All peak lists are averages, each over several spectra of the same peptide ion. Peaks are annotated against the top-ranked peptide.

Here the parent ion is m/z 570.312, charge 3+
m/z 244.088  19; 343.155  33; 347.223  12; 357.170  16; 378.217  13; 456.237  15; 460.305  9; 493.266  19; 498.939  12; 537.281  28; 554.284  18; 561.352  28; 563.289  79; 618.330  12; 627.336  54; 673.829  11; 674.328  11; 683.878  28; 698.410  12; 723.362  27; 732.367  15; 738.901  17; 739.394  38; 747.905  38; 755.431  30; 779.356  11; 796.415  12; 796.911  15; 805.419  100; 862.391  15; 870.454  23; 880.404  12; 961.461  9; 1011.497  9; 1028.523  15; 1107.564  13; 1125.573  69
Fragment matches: [(347.223, "y3 +TVK"), (460.305, "y4 +L"), (561.352, "y5 +T"), (698.410, "y6 +H"), (755.431, "y7 +G"), (378.217, "y7(2+)"), (870.454, "y8 +N(deam)"), (1028.523, "y10 +GT"), (1125.573, "y11 +P"), (563.289, "y11(2+)"), (627.336, "y12(2+) +K"), (683.878, "y13(2+) +L"), (747.905, "y14(2+) +Q"), (498.939, "y14(3+)"), (805.419, "y15(2+) +D"), (537.281, "y15(3+)"), (343.155, "b3 +VDQ"), (456.237, "b4 +L"), (1011.497, "b10"), (732.367, "b14(2+)"), (1107.564, "y11-18"), (554.284, "y11-18(2+)"), (618.330, "y12-18(2+)"), (738.901, "y14-18(2+)"), (739.394, "y14-17(2+)"), (796.415, "y15-18(2+)"), (796.911, "y15-17(2+)"), (723.362, "b14-18(2+)"), (244.088, "int DQ"), (357.170, "int DQL")]
ID: VDQLKPGTN(deam)GHTLTVK
Confidence in the match: firm, 99%
Modified residues: deamidation on N9 | Molecular formula: C74H125N21O25 | Cleavages seen: 13 of 15 | Order not fixed by the main ion series: G7-T8, V15-K16

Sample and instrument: This one is from Zea mays. Acquired with CID fragmentation.